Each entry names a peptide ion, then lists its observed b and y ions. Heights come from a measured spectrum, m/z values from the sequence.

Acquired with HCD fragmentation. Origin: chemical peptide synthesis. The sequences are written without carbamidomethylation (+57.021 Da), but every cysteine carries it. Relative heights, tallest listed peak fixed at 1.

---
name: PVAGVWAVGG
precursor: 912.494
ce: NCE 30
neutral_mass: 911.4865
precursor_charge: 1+
peakList:
  - [197.128, 0.290, "b2+"]
  - [232.129, 0.090, "y3+"]
  - [268.166, 0.300, "b3+"]
  - [303.166, 0.030, "y4+"]
  - [325.187, 0.950, "b4+"]
  - [424.255, 0.980, "b5+"]
  - [489.246, 0.090, "y5+"]
  - [610.335, 0.530, "b6+"]
  - [681.372, 1.000, "b7+"]
  - [780.440, 0.320, "b8+"]
  - [837.462, 0.070, "b9+"]

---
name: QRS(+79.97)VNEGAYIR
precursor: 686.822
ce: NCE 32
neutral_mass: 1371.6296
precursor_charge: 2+
peakList:
  - [175.119, 1.000, "y1+"]
  - [285.167, 0.260, "b2+"]
  - [288.203, 0.160, "y2+"]
  - [451.266, 0.210, "y3+"]
  - [522.303, 0.110, "y4+"]
  - [579.325, 0.780, "y5+"]
  - [708.367, 0.270, "y6+"]
  - [822.410, 0.650, "y7+"]
  - [921.479, 0.510, "y8+"]
  - [1088.477, 0.160, "y9+"]

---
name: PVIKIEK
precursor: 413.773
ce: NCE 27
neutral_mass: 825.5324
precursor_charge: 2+
peakList:
  - [147.113, 0.140, "y1+"]
  - [197.128, 0.430, "b2+"]
  - [276.155, 0.080, "y2+"]
  - [310.213, 0.070, "b3+"]
  - [315.713, 0.010, "y5++"]
  - [365.247, 0.050, "y6++"]
  - [389.239, 0.160, "y3+"]
  - [438.307, 0.050, "b4+"]
  - [517.334, 0.190, "y4+"]
  - [551.392, 0.060, "b5+"]
  - [630.419, 1.000, "y5+"]
  - [680.434, 0.110, "b6+"]
  - [729.487, 0.480, "y6+"]

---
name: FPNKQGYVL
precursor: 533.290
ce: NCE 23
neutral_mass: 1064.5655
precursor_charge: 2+
peakList:
  - [132.102, 0.170, "y1+"]
  - [231.170, 0.230, "y2+"]
  - [245.128, 0.090, "b2+"]
  - [359.171, 0.030, "b3+"]
  - [418.208, 0.150, "b7++"]
  - [459.756, 1.000, "y8++"]
  - [467.743, 0.630, "b8++"]
  - [487.266, 0.050, "b4+"]
  - [579.314, 0.030, "y5+"]
  - [615.325, 0.040, "b5+"]
  - [672.346, 0.030, "b6+"]
  - [707.409, 0.040, "y6+"]
  - [821.452, 0.290, "y7+"]
  - [835.410, 0.420, "b7+"]
  - [918.504, 0.140, "y8+"]
  - [934.478, 0.280, "b8+"]

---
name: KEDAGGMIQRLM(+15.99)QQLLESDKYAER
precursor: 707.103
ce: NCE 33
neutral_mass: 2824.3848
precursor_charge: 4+
peakList:
  - [175.119, 1.000, "y1+"]
  - [258.145, 0.143, "b2+"]
  - [304.162, 0.095, "y2+"]
  - [333.682, 0.238, "y5++"]
  - [373.172, 0.190, "b3+"]
  - [375.199, 0.238, "y3+"]
  - [391.196, 0.095, "y6++"]
  - [401.692, 0.048, "b8++"]
  - [434.712, 0.286, "y7++"]
  - [444.209, 0.048, "b4+"]
  - [492.243, 0.095, "b13+++"]
  - [499.233, 0.190, "y8++"]
  - [534.929, 0.095, "b14+++"]
  - [538.262, 0.762, "y4+"]
  - [558.252, 0.143, "b6+"]
  - [600.314, 0.238, "b11++"]
  - [612.317, 0.190, "y10++"]
  - [666.357, 0.619, "y5+"]
  - [673.831, 0.429, "b12++"]
  - [682.343, 0.190, "b18+++"]
  - [689.292, 0.238, "b7+"]
  - [737.861, 0.429, "b13++"]
  - [781.384, 0.429, "y6+"]
  - [794.735, 0.190, "y20+++"]
  - [801.890, 0.524, "b14++"]
  - [802.376, 0.571, "b8+"]
  - [818.414, 0.190, "y21+++"]
  - [856.756, 0.238, "y22+++"]
  - [858.432, 0.476, "b15++"]
  - [868.416, 0.905, "y7+"]
  - [870.435, 0.143, "y14++"]
  - [899.771, 0.190, "y23+++"]
  - [914.974, 0.143, "b16++"]
  - [997.458, 0.905, "y8+"]
  - [1110.543, 0.381, "y9+"]
  - [1223.627, 0.143, "y10+"]

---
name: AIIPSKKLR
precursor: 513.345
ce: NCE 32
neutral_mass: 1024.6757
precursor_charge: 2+
peakList:
  - [175.119, 0.110, "y1+"]
  - [185.128, 0.290, "b2+"]
  - [288.203, 0.020, "y2+"]
  - [298.213, 0.030, "b3+"]
  - [316.216, 0.020, "y5++"]
  - [364.742, 0.450, "y6++"]
  - [416.298, 0.030, "y3+"]
  - [421.285, 0.130, "y7++"]
  - [544.393, 0.040, "y4+"]
  - [631.425, 0.080, "y5+"]
  - [728.478, 1.000, "y6+"]
  - [841.562, 0.130, "y7+"]

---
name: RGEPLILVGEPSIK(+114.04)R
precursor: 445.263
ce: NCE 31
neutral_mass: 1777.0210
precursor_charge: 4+
peakList:
  - [175.119, 0.100, "y1+"]
  - [333.700, 0.020, "b6++"]
  - [343.172, 0.270, "b3+"]
  - [357.716, 0.770, "y5++"]
  - [390.242, 0.020, "b7++"]
  - [417.257, 0.130, "y2+"]
  - [440.225, 0.330, "b4+"]
  - [450.749, 0.030, "y7++"]
  - [479.293, 0.040, "y12+++"]
  - [500.283, 0.090, "y8++"]
  - [530.341, 0.100, "y3+"]
  - [553.309, 1.000, "b5+"]
  - [556.825, 0.030, "y9++"]
  - [617.373, 0.160, "y4+"]
  - [666.393, 0.520, "b6+"]
  - [714.426, 0.910, "y5+"]
  - [779.477, 0.160, "b7+"]
  - [843.468, 0.050, "y6+"]
  - [900.490, 0.450, "y7+"]
  - [999.558, 0.080, "y8+"]

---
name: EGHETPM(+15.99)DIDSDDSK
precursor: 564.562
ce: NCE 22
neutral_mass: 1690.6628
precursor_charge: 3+
peakList:
  - [234.145, 0.050, "y2+"]
  - [326.140, 0.040, "b6++"]
  - [349.172, 0.010, "y3+"]
  - [390.175, 0.050, "y7++"]
  - [399.658, 0.140, "b7++"]
  - [447.688, 0.020, "y8++"]
  - [457.171, 0.370, "b8++"]
  - [464.199, 0.030, "y4+"]
  - [513.714, 0.180, "b9++"]
  - [551.231, 0.150, "y5+"]
  - [554.221, 0.110, "b5+"]
  - [569.732, 0.140, "y10++"]
  - [571.227, 0.090, "b10++"]
  - [666.258, 1.000, "y6+"]
  - [729.770, 0.030, "b13++"]
  - [779.342, 0.090, "y7+"]
  - [798.309, 0.040, "b7+"]
  - [894.369, 0.210, "y8+"]
  - [913.336, 0.240, "b8+"]

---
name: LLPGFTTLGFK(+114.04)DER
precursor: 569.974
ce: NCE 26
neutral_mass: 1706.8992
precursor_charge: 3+
peakList:
  - [175.119, 0.010, "y1+"]
  - [227.175, 0.160, "b2+"]
  - [304.162, 0.100, "y2+"]
  - [331.167, 0.010, "y4++"]
  - [404.701, 0.020, "y5++"]
  - [419.188, 0.030, "y3+"]
  - [433.212, 0.040, "y6++"]
  - [489.754, 0.010, "y7++"]
  - [590.801, 0.010, "y9++"]
  - [661.326, 0.030, "y4+"]
  - [664.336, 0.030, "y10++"]
  - [692.846, 0.050, "y11++"]
  - [741.373, 1.000, "y12++"]
  - [797.915, 0.020, "y13++"]
  - [808.395, 0.030, "y5+"]
  - [865.416, 0.130, "y6+"]
  - [978.500, 0.030, "y7+"]
  - [1079.548, 0.020, "y8+"]
  - [1180.596, 0.020, "y9+"]

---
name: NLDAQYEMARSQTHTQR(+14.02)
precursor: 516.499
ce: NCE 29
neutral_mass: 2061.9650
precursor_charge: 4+
peakList:
  - [189.135, 0.020, "y1+"]
  - [228.134, 0.170, "b2+"]
  - [278.154, 0.020, "y4++"]
  - [328.677, 0.020, "y5++"]
  - [343.161, 0.030, "b3+"]
  - [410.544, 0.020, "y10+++"]
  - [418.241, 0.060, "y3+"]
  - [507.912, 0.190, "y12+++"]
  - [549.792, 0.120, "y9++"]
  - [550.599, 0.120, "y13+++"]
  - [555.300, 0.030, "y4+"]
  - [574.278, 0.140, "y14+++"]
  - [612.620, 0.320, "y15+++"]
  - [615.312, 0.270, "y10++"]
  - [656.347, 0.020, "y5+"]
  - [679.833, 0.460, "y11++"]
  - [761.365, 1.000, "y12++"]
  - [825.394, 0.220, "y13++"]
  - [860.913, 0.020, "y14++"]

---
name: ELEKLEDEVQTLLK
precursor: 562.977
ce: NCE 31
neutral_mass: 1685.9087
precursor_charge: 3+
peakList:
  - [147.113, 0.350, "y1+"]
  - [187.144, 0.080, "y3++"]
  - [243.134, 0.090, "b2+"]
  - [260.197, 0.300, "y2+"]
  - [301.697, 0.050, "y5++"]
  - [351.231, 0.060, "y6++"]
  - [373.281, 0.140, "y3+"]
  - [474.329, 0.490, "y4+"]
  - [500.271, 0.040, "b4+"]
  - [602.387, 1.000, "y5+"]
  - [613.356, 0.030, "b5+"]
  - [658.377, 0.150, "y11++"]
  - [701.456, 0.400, "y6+"]
  - [722.898, 0.140, "y12++"]
  - [742.398, 0.030, "b6+"]
  - [830.498, 0.120, "y7+"]
  - [857.425, 0.050, "b7+"]
  - [945.525, 0.210, "y8+"]
  - [986.468, 0.100, "b8+"]
  - [1074.568, 0.070, "y9+"]
  - [1187.652, 0.080, "y10+"]

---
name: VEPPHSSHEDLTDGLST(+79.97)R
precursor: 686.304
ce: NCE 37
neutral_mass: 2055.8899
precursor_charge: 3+
peakList:
  - [175.119, 0.640, "y1+"]
  - [229.118, 1.000, "b2+"]
  - [500.728, 0.370, "b9++"]
  - [613.271, 0.600, "y5+"]
  - [728.297, 0.200, "y6+"]
  - [829.345, 0.310, "y7+"]
  - [851.389, 0.540, "b16++"]

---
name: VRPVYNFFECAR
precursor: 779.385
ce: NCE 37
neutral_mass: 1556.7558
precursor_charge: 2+
peakList:
  - [175.119, 0.328, "y1+"]
  - [246.156, 0.069, "y2+"]
  - [256.177, 0.448, "b2+"]
  - [365.206, 0.034, "b6++"]
  - [406.187, 0.259, "y3+"]
  - [452.298, 0.052, "b4+"]
  - [535.229, 0.052, "y4+"]
  - [615.361, 0.052, "b5+"]
  - [651.800, 0.069, "y10++"]
  - [682.298, 0.121, "y5+"]
  - [729.404, 0.172, "b6+"]
  - [729.851, 0.069, "y11++"]
  - [829.366, 0.138, "y6+"]
  - [876.473, 0.207, "b7+"]
  - [943.409, 0.190, "y7+"]
  - [1023.541, 0.086, "b8+"]
  - [1106.472, 0.328, "y8+"]
  - [1152.584, 0.172, "b9+"]
  - [1205.541, 0.138, "y9+"]
  - [1302.594, 1.000, "y10+"]
  - [1312.614, 0.034, "b10+"]

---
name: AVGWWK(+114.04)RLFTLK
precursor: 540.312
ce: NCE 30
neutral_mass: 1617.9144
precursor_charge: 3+
peakList:
  - [147.113, 0.040, "y1+"]
  - [171.113, 0.100, "b2+"]
  - [228.134, 0.020, "b3+"]
  - [260.197, 0.020, "y2+"]
  - [361.245, 0.020, "y3+"]
  - [389.253, 0.010, "y6++"]
  - [508.313, 0.010, "y4+"]
  - [510.322, 0.030, "y7++"]
  - [603.361, 0.150, "y8++"]
  - [696.401, 0.100, "y9++"]
  - [724.912, 1.000, "y10++"]
  - [774.446, 0.050, "y11++"]
  - [777.498, 0.010, "y6+"]